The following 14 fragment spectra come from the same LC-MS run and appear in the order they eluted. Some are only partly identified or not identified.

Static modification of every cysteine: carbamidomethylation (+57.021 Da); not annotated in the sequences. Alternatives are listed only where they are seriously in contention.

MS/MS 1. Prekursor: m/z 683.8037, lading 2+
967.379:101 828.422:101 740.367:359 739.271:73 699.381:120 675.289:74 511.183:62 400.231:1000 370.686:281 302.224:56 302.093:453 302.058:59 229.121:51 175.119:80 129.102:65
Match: NDDGHEALDPQR, 90%
Matched intensity: 53%; Bond coverage: 5 of 11; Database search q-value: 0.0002; Precursor neutral mass: 1365.593 Da
Peak labels: 175.119 (y1); 400.231 (y3); 699.381 (y6); 828.422 (y7); 739.271 (b7); 967.379 (b9); 675.289 (parent-NH3 2+)

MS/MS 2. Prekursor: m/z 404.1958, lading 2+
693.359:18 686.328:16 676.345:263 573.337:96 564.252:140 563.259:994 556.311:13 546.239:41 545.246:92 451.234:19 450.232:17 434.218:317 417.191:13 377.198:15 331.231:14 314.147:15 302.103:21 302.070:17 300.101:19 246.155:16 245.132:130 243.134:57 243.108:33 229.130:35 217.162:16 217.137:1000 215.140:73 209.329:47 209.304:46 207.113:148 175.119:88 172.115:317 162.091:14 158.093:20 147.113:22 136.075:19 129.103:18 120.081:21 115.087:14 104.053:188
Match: MLEGMAR, 50%; MIEGMAR, 50%
Precursor neutral mass: 806.377 Da
Peak labels, taking the likeliest candidate: 175.119 (y1); 246.155 (y2); 377.198 (y3); 434.218 (y4); 563.259 (y5); 676.345 (y6); 245.132 (b2); 158.093 (y1-NH3); 229.130 (y2-NH3); 417.191 (y4-NH3); 545.246 (y5-H2O); 546.239 (y5-NH3); 217.137 (a2); 215.140 (LE-CO internal); 243.134 (LE internal); 104.053 (immonium M)

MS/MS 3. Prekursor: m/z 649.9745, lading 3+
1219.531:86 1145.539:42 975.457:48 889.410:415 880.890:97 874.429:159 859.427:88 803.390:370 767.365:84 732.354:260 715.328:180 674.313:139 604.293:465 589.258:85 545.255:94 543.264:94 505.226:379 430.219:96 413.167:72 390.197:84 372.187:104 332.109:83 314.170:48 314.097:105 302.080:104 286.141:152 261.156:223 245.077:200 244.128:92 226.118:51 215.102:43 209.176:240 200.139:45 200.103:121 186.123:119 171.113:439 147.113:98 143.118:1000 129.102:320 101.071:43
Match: AVDESVKDETAAQVDENK, 99%
Matched intensity: 84%; Bond coverage: 14 of 17; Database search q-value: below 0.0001; Precursor neutral mass: 1946.902 Da
Peak labels: 147.113 (y1); 261.156 (y2); 390.197 (y3); 505.226 (y4); 604.293 (y5); 732.354 (y6); 803.390 (y7); 874.429 (y8); 975.457 (y9); 1219.531 (y11); 674.313 (y12 2+); 767.365 (y14 2+); 889.410 (y16 2+); 171.113 (b2); 286.141 (b3); 1145.539 (b11); 129.102 (y1-H2O); 244.128 (y2-NH3); 372.187 (y3-H2O); 715.328 (y6-NH3); 880.890 (y16-NH3 2+); 143.118 (a2); 200.103 (AQ internal); 215.102 (VD internal); 245.077 (DE internal); 314.097 (DES-H2O internal); 332.109 (DES internal); 101.071 (immonium Q)

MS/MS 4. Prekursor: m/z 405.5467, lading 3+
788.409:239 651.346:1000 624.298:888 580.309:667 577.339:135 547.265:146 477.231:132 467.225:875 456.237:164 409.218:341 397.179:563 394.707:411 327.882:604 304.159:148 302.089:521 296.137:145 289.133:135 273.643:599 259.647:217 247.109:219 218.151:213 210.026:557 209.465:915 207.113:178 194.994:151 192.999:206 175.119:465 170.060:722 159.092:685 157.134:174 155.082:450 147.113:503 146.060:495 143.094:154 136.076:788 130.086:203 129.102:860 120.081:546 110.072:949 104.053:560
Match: QANLHALYER, 99%
Matched intensity: 39%; Bond coverage: 6 of 9; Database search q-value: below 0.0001; Precursor neutral mass: 1213.618 Da
Peak labels: 175.119 (y1); 304.159 (y2); 467.225 (y3); 580.309 (y4); 651.346 (y5); 788.409 (y6); 394.707 (y6 2+); 456.237 (b8 2+); 296.137 (b3-H2O); 409.218 (b4-H2O); 547.265 (b5-NH3); 273.643 (b5-H2O 2+); 110.072 (immonium H); 136.076 (immonium Y)

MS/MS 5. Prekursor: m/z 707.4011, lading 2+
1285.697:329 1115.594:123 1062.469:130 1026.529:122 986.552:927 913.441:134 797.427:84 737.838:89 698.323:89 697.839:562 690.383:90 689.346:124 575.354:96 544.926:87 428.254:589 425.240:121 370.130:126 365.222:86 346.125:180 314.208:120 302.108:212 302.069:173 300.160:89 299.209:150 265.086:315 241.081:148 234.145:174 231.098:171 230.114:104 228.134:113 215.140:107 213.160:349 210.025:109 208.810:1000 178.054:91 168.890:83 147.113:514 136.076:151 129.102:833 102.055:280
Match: KGLEPEVINSTVK, 90%
Matched intensity: 41%; Bond coverage: 4 of 12; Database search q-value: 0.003; Precursor neutral mass: 1412.788 Da
Peak labels: 147.113 (y1); 986.552 (y9); 1115.594 (y10); 1285.697 (y12); 299.209 (b3); 428.254 (b4); 129.102 (y1-H2O); 425.240 (b8-NH3 2+); 102.055 (immonium E)

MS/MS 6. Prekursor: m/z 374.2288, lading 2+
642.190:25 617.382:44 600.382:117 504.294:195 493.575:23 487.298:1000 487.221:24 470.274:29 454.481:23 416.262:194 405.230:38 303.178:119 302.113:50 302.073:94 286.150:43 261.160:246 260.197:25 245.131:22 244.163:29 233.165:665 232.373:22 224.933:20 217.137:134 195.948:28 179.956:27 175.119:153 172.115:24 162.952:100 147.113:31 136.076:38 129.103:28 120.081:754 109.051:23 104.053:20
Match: FLALGAR, 99%
Matched intensity: 75%; Bond coverage: 5 of 6; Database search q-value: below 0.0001; Precursor neutral mass: 746.443 Da
Peak labels: 175.119 (y1); 303.178 (y3); 416.262 (y4); 487.298 (y5); 600.382 (y6); 261.160 (b2); 286.150 (y3-NH3); 470.274 (y5-NH3); 233.165 (a2); 120.081 (immonium F)

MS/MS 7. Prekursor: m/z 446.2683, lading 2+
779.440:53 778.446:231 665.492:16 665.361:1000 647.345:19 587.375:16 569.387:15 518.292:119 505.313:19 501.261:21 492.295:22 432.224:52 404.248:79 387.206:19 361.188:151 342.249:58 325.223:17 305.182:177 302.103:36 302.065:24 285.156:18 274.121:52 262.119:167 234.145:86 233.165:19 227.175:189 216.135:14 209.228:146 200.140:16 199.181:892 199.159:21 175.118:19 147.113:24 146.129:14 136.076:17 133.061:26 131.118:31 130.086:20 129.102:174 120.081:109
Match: IIFNVASK, 99%
Matched intensity: 84%; Bond coverage: 7 of 7; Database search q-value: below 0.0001; Precursor neutral mass: 890.522 Da
Peak labels: 147.113 (y1); 234.145 (y2); 305.182 (y3); 404.248 (y4); 518.292 (y5); 665.361 (y6); 778.446 (y7); 227.175 (b2); 129.102 (y1-H2O); 130.086 (y1-NH3); 216.135 (y2-H2O); 647.345 (y6-H2O); 199.181 (a2); 262.119 (FN internal); 285.156 (NVA internal); 361.188 (FNV internal); 432.224 (FNVA internal); 120.081 (immonium F)

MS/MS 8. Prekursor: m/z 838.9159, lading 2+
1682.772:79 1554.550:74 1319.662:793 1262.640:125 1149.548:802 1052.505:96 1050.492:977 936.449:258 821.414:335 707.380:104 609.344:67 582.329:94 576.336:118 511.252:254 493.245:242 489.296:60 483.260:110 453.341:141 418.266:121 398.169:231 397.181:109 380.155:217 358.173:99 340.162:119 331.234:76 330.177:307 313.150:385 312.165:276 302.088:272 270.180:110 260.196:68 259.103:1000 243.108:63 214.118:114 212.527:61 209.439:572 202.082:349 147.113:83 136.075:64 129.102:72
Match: SNGVGLVNDNMSASALK, 99%
Matched intensity: 71%; Bond coverage: 15 of 16; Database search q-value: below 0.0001; Precursor neutral mass: 1675.817 Da
Peak labels: 147.113 (y1); 260.196 (y2); 331.234 (y3); 418.266 (y4); 489.296 (y5); 576.336 (y6); 707.380 (y7); 821.414 (y8); 936.449 (y9); 1050.492 (y10); 1149.548 (y11); 1262.640 (y12); 1319.662 (y13); 202.082 (b2); 259.103 (b3); 358.173 (b4); 129.102 (y1-H2O); 340.162 (b4-H2O); 397.181 (b5-H2O); 398.169 (b5-NH3); 511.252 (b6-NH3); 609.344 (b7-H2O); 330.177 (a4); 214.118 (VN internal); 270.180 (VGL internal)

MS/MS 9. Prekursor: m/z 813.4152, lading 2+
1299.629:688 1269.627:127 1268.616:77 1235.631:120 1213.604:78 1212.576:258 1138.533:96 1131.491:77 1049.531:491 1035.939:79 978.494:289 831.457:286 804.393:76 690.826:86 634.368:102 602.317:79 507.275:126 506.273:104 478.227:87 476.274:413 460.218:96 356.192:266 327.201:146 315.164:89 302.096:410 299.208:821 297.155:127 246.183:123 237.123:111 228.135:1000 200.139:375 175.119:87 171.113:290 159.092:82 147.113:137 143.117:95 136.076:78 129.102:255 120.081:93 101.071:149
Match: VAGVSYAM(+15.99)GNAITEVK, 99%
Matched intensity: 73%; Bond coverage: 10 of 15; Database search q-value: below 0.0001; Precursor neutral mass: 1624.816 Da
Peak labels: 147.113 (y1); 246.183 (y2); 476.274 (y4); 831.457 (y8); 978.494 (y9); 1049.531 (y10); 1212.576 (y11); 1299.629 (y12); 171.113 (b2); 228.135 (b3); 327.201 (b4); 129.102 (y1-H2O); 1235.631 (y12-CH4SO); 143.117 (a2); 200.139 (a3); 299.208 (a4); 315.164 (AGVS internal); 356.192 (GNAI internal); 136.076 (immonium Y)

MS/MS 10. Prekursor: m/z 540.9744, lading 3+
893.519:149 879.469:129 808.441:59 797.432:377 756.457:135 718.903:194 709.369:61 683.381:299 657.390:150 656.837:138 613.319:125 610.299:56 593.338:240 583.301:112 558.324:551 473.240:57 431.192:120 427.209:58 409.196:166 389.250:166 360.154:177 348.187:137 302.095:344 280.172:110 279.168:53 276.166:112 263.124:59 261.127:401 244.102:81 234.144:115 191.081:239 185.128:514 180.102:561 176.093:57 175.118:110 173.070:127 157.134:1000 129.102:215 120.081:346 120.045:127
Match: AIAPFDIHVVPINSK, 99%
Matched intensity: 52%; Bond coverage: 8 of 14; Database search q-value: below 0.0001; Precursor neutral mass: 1619.901 Da
Peak labels: 234.144 (y2); 348.187 (y3); 558.324 (y5); 657.390 (y6); 756.457 (y7); 893.519 (y8); 683.381 (y12 2+); 718.903 (y13 2+); 185.128 (b2); 129.102 (y1-H2O); 157.134 (a2); 360.154 (PFD internal); 431.192 (APFD internal); 473.240 (PFDI internal); 610.299 (PFDIH internal); 709.369 (PFDIHV internal); 120.081 (immonium F)

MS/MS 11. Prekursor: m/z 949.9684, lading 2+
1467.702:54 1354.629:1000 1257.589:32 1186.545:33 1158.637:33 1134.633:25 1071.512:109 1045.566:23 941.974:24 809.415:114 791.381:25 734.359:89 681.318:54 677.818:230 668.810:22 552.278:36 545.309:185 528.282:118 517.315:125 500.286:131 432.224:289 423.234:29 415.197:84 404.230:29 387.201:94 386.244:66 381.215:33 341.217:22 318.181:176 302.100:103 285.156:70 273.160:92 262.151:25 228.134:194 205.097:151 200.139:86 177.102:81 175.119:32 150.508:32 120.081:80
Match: GFLNLPADFDKEEFTR, 99%
Matched intensity: 82%; Bond coverage: 11 of 15; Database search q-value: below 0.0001; Precursor neutral mass: 1897.922 Da
Peak labels: 175.119 (y1); 423.234 (y3); 552.278 (y4); 681.318 (y5); 809.415 (y6); 1071.512 (y8); 1186.545 (y9); 1354.629 (y11); 677.818 (y11 2+); 1467.702 (y12); 734.359 (y12 2+); 791.381 (y13 2+); 205.097 (b2); 318.181 (b3); 432.224 (b4); 545.309 (b5); 668.810 (y11-H2O 2+); 415.197 (b4-NH3); 528.282 (b5-NH3); 177.102 (a2); 404.230 (a4); 517.315 (a5); 200.139 (LN-CO internal); 228.134 (LN internal); 341.217 (LNL internal); 120.081 (immonium F)

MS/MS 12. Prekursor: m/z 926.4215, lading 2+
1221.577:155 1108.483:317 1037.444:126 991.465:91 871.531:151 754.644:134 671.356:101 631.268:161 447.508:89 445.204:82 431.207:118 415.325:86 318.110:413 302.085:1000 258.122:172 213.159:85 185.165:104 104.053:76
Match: DAMIEAIADVDEGVM(+15.99)EK, 90%
Matched intensity: 36%; Bond coverage: 4 of 16; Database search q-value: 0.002; Precursor neutral mass: 1850.828 Da
Peak labels: 1037.444 (y9); 1108.483 (y10); 1221.577 (y11); 318.110 (b3); 631.268 (b6); 104.053 (immonium M)

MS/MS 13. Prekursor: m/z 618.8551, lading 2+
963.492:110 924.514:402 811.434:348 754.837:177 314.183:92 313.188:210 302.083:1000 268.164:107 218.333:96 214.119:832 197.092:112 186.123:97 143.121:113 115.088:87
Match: VNVLGLMYLSK, 90%
Matched intensity: 53%; Bond coverage: 3 of 10; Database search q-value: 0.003; Precursor neutral mass: 1235.696 Da
Peak labels: 811.434 (y7); 924.514 (y8); 214.119 (b2); 313.188 (b3); 197.092 (b2-NH3); 186.123 (a2)

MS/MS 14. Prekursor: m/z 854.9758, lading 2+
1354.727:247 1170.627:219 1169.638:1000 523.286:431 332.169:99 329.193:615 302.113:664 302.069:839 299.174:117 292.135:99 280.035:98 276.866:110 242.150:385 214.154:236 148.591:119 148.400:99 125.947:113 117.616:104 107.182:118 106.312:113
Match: QILNAPELSGLLMPGR, 90%
Matched intensity: 50%; Bond coverage: 4 of 15; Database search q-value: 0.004; Precursor neutral mass: 1707.937 Da
Peak labels: 329.193 (y3); 1169.638 (y11); 1354.727 (y13); 242.150 (b2); 523.286 (b5-NH3); 214.154 (a2)

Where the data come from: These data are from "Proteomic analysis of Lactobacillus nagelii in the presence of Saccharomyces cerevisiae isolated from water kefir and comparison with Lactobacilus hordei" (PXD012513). Sample conditions: organism: Liquorilactobacillus hordei; strain: TMW 1.1822; material: whole culture cells; treatment: none (single culture); time: 10 hour; medium: water kefir medium. Digestion enzyme: trypsin. Fragmentation by HCD; spectra measured on Q Exactive HF.